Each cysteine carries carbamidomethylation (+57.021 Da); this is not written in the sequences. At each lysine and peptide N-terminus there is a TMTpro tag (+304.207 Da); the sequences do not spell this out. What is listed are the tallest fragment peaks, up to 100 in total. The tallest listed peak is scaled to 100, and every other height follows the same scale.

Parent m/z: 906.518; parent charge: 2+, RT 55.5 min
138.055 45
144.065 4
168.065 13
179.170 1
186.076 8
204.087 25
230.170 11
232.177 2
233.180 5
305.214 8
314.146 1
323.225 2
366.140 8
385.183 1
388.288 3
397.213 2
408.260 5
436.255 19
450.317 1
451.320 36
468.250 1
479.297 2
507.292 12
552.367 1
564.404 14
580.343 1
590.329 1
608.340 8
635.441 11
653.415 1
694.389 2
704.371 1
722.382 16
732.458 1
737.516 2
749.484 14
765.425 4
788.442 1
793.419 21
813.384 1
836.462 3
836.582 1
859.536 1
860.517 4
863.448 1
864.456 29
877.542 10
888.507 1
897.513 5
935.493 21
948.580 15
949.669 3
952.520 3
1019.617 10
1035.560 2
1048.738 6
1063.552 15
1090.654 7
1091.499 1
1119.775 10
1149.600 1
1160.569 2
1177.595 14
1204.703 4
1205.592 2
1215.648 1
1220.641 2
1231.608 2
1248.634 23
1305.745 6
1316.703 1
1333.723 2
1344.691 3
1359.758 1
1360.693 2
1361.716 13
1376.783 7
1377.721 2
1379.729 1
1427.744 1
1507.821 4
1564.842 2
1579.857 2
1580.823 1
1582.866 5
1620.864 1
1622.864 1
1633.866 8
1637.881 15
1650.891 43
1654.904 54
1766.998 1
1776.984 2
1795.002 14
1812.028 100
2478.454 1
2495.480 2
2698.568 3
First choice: MATNAAAQNAIK, almost certain
PTMs: only the fixed ones
Elemental formula: C65[13C]14H136N18[15N]4O23S
Explained intensity: 59%
Bond coverage: 11 of 11
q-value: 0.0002
Order taken from the database: none
Peak labels: intact tag = 305.21, int. AQN = 314.15, int. AAQN = 385.18, a(1) = 408.26, b(1) = 436.26, y(1) = 451.32, a(2) = 479.30, b(2) = 507.29, y(2) = 564.40, a(3) = 580.34, b(3)-H2O = 590.33, b(3) = 608.34, y(3) = 635.44, a(4) = 694.39, b(4)-H2O = 704.37, b(4) = 722.38, y(4)-NH3 = 732.46, y(4) = 749.48, a(5) = 765.43, b(5) = 793.42, a(6) = 836.46, y(5)-NH3 = 860.52, b(6) = 864.46, y(5) = 877.54, parent-H2O^2+ = 897.51, b(7) = 935.49, y(6) = 948.58, y(7) = 1019.62, a(8) = 1035.56, b(8) = 1063.55, y(8) = 1090.65, a(9) = 1149.60, b(9)-NH3 = 1160.57, b(9) = 1177.60, y(9) = 1204.70, a(10) = 1220.64, b(10)-NH3 = 1231.61, b(10) = 1248.63, y(10) = 1305.75, a(11) = 1333.72, b(11)-NH3 = 1344.69, y(11)-NH3 = 1359.76, b(11) = 1361.72, y(11) = 1376.78, parent = 1812.03

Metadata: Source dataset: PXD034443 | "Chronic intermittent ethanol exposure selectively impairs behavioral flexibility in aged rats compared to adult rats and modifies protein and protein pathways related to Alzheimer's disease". Species of origin: Rattus norvegicus. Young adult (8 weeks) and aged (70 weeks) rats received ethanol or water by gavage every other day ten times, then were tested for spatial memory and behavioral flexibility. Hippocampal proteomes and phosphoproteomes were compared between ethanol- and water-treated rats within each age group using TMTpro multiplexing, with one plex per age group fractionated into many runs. Digestion protease: trypsin. The measurements were made on Q Exactive HF.